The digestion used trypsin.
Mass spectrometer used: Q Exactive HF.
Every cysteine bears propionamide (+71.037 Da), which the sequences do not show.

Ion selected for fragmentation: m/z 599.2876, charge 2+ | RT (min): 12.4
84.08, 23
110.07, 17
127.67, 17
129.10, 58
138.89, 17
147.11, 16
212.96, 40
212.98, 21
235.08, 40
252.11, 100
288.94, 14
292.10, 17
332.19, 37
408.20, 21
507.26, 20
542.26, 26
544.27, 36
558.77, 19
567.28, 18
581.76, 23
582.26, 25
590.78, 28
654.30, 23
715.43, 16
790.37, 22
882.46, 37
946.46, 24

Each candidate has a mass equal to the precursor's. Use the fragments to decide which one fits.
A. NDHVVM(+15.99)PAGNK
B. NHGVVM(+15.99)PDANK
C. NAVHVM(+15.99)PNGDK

The answer is B, NHGVVM(+15.99)PDANK.

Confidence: 99%
Labelled peaks: imm(K-NH3) at 84.08, imm(H) at 110.07, y1-H2O at 129.10, y1 at 147.11, b2-NH3 at 235.08, b2 at 252.11, b3-NH3 at 292.10, y3 at 332.19, b4 at 408.20, b5 at 507.26, y10²⁺ at 542.26, y5 at 544.27, prec-CH4SO²⁺ at 567.28, prec-NH3²⁺ at 590.78, b6 at 654.30, y7 at 790.37, y9-CH4SO at 882.46, y9 at 946.46